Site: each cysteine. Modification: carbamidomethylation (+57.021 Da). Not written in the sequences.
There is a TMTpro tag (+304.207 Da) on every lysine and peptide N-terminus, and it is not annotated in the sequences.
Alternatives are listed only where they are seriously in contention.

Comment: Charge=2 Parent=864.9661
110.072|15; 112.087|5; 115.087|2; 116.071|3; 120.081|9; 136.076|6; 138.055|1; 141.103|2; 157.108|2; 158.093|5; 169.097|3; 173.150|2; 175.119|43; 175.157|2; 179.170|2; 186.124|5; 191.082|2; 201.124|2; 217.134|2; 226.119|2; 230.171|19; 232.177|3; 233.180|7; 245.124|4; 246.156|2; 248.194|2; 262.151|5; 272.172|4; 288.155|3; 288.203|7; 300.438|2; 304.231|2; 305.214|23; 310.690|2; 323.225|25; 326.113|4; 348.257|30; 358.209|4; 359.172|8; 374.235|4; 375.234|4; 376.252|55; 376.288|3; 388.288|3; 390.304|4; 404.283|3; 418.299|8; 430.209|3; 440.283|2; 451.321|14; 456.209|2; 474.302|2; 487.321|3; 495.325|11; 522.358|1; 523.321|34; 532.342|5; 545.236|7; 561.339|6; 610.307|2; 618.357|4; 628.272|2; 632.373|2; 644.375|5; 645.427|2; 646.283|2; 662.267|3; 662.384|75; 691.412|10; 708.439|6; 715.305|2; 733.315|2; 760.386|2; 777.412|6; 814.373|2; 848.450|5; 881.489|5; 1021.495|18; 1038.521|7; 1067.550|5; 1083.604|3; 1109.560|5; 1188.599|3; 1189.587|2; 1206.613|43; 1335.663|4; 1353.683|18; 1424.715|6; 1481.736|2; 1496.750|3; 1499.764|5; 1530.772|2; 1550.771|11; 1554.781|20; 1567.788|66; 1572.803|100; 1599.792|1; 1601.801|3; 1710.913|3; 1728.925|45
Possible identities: {"AFPAW[+3.9949]ADTSVLSR": 0.90}
Modified residues: oxidation to kynurenine on W5; Precursor mass error: +0.5 ppm; Cleavages seen: 12 of 12; Protein's organism: Homo sapiens; Order not fixed by the main ion series: none
What each peak is: 112.087 -> immonium R-NH3 | 120.081 -> immonium F | 141.103 -> internal-PA-CO | 157.108 -> y1-H2O | 158.093 -> y1-NH3 | 169.097 -> internal-PA | 175.119 -> y1 | 201.124 -> internal-LS | 245.124 -> y2-NH3 | 262.151 -> y2 | 288.155 -> internal-TSV | 305.214 -> tag ion | 348.257 -> a1 | 358.209 -> y3-NH3 | 359.172 -> internal-PAW[+3.9949] | 375.234 -> y3 | 376.252 -> b1 | 430.209 -> internal-PAW[+3.9949]A | 474.302 -> y4 | 495.325 -> a2 | 523.321 -> b2 | 545.236 -> internal-PAW[+3.9949]AD | 561.339 -> y5 | 644.375 -> y6-H2O | 646.283 -> internal-PAW[+3.9949]ADT | 662.384 -> y6 | 691.412 -> b4 | 760.386 -> y7-NH3 | 777.412 -> y7 | 848.450 -> y8 | 881.489 -> b5 | 1021.495 -> y9-NH3 | 1038.521 -> y9 | 1067.550 -> b7 | 1109.560 -> y10 | 1188.599 -> y11-H2O | 1189.587 -> y11-NH3 | 1206.613 -> y11 | 1335.663 -> y12-H2O | 1353.683 -> y12 | 1728.925 -> prec

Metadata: Taxonomy: Homo sapiens. Enzyme used for proteolysis: trypsin. Tandem mass spectra were obtained on Q Exactive HF-X. The peak lists were processed by MaxQuant, which moves fragments of known charge to their 1+ m/z.